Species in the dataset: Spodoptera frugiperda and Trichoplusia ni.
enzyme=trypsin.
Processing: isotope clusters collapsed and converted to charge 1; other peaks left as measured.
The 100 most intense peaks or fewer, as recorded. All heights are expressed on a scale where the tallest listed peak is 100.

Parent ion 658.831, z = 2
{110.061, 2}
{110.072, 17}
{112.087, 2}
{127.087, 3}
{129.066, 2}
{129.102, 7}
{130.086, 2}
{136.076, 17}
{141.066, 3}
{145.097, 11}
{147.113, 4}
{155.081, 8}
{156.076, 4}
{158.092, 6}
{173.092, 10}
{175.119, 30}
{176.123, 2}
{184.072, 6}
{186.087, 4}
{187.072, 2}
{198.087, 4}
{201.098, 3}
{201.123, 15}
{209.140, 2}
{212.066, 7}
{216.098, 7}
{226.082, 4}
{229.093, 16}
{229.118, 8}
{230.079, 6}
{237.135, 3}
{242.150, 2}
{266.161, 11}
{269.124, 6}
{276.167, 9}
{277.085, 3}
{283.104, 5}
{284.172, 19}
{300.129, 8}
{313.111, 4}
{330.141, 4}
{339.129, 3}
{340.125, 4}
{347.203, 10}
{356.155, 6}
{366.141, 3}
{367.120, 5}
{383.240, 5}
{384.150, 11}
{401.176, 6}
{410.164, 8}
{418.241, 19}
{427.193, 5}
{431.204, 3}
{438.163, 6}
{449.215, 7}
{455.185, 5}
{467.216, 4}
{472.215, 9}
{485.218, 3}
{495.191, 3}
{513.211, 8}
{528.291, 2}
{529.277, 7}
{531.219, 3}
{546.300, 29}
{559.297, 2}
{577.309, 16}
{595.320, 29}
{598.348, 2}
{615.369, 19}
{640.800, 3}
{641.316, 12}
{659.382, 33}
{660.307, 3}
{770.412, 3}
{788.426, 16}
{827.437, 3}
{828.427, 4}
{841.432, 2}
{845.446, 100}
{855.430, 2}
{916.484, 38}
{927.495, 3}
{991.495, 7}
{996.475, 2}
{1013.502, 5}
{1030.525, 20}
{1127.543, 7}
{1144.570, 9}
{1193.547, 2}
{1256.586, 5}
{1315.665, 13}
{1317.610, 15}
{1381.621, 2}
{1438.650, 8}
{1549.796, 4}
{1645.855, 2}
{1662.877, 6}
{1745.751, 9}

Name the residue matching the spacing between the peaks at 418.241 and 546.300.
They sit 128.059 apart, and that matches glutamine (Q) (residue mass 128.059).

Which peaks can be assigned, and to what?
{"845.446": "y8", "916.484": "y9", "175.119": "y1", "546.300": "y5", "1030.525": "y10", "418.241": "y4", "788.426": "y7", "229.093": "NN internal", "384.150": "b4-NH3", "145.097": "a2", "347.203": "y3", "173.092": "b2", "472.215": "b5", "276.167": "y2", "1144.570": "y11", "300.129": "NNA internal", "155.081": "b2-H2O", "216.098": "TN internal", "1127.543": "y11-NH3", "529.277": "y5-NH3", "401.176": "b4", "269.124": "b3-H2O", "158.092": "y1-NH3", "455.185": "b5-NH3", "1013.502": "y10-NH3", "186.087": "NA internal", "198.087": "TN-H2O internal", "828.427": "y8-NH3", "330.141": "TNN internal", "201.098": "NN-CO internal", "827.437": "y8-H2O", "770.412": "y7-H2O", "187.072": "GE internal", "242.150": "IQ internal", "112.087": "imm. R-NH3", "528.291": "y5-H2O", "129.066": "AG internal", "176.123": "y1 isotope"}

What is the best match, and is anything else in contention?
ATNNAGEIQAATR, probability 99%

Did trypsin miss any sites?
Count: 0.

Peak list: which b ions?
b2, b4 and b5.

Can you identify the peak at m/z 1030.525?
You are looking at y10 at m/z 1030.525, which corresponds to the last 10 residues (NAGEIQAATR), charge 1+.